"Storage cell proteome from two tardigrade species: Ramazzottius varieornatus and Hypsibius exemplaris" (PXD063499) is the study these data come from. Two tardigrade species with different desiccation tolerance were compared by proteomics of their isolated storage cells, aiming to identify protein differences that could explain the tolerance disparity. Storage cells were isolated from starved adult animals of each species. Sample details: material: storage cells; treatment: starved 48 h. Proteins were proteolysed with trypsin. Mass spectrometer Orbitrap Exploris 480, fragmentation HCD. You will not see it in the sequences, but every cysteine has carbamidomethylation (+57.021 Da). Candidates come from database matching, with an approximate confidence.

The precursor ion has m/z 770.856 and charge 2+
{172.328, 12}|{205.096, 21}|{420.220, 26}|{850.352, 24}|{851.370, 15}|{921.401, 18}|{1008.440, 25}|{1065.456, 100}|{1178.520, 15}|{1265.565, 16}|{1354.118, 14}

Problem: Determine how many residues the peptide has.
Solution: It contains 16 residues.

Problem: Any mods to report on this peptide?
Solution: No, none.

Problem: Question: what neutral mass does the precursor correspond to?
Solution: With 1.00728 as the proton mass, (m/z − 1.00728) × 2 = 1539.697 Da.

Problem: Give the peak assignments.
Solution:
  1065.456 y(11)
  420.220 y(4)
  1008.440 y(10)
  850.352 y(8)
  205.096 b(2)
  921.401 y(9)
  1265.565 y(13)
  1178.520 b(13)

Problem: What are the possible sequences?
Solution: FGASLGSASNNDGTSR
Probability: 99%
Close rivals: none found

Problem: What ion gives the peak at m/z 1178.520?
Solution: The peak at m/z 1178.520 is b(13): the first 13 residues (FGASLGSASNNDG), charge 1+.